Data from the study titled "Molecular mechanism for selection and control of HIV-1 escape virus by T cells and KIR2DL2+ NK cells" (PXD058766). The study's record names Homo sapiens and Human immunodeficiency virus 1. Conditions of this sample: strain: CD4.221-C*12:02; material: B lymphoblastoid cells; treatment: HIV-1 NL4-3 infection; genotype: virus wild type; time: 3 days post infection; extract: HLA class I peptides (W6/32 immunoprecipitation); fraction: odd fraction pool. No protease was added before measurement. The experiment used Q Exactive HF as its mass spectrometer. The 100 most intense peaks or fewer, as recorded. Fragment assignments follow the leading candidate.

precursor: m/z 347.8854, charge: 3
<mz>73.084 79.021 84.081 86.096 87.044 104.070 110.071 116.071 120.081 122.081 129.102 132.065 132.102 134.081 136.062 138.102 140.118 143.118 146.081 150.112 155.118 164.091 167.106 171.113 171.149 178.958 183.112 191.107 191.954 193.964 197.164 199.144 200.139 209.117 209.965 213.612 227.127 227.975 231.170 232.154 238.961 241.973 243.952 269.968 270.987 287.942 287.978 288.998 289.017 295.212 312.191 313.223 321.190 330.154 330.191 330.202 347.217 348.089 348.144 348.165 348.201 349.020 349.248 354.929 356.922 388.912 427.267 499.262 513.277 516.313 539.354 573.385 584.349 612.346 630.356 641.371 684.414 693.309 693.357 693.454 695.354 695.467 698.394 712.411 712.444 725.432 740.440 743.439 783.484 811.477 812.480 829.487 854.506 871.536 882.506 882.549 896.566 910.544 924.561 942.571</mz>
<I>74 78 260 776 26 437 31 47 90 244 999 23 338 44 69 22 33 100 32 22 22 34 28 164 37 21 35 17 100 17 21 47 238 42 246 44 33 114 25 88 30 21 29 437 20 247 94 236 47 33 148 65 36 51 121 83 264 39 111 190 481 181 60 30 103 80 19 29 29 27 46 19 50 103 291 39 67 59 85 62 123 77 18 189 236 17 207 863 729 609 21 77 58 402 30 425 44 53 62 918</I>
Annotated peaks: y1 +L = 132.102, y2 +V = 231.170, y4 +RE = 516.313, y5 +N = 630.356, y6 +I = 743.439, y7 +K = 871.536, y8 +A = 942.571, b2 +VA = 171.113, b7 = 811.477, b8 +V = 910.544, y5-H2O = 612.346, y6-H2O = 725.432, y7-NH3 = 854.506, y7-H2O++ = 427.267, y8-H2O = 924.561, a2 = 143.118, a7 = 783.484, a8 = 882.549, int AKI = 313.223, int NREV = 499.262, int INRE = 513.277, Imm-K-NH3 = 84.081, Imm-L/I = 86.096, b7 isotope = 812.480
Candidates, best first: {"VAKINREVL": "99%"}
PTMs: none; Chemical formula: C46H84N14O13; Monoisotopic mass: 1040.6342 Da; Precursor error: +0.1 ppm; Explained intensity: 44%; Cleavages seen: 7 of 8; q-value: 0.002; Protein match: Mitochondrial-processing peptidase subunit alpha (PMPCA, Q10713); Residues: 230-238; Neutral mass: 1040.634 Da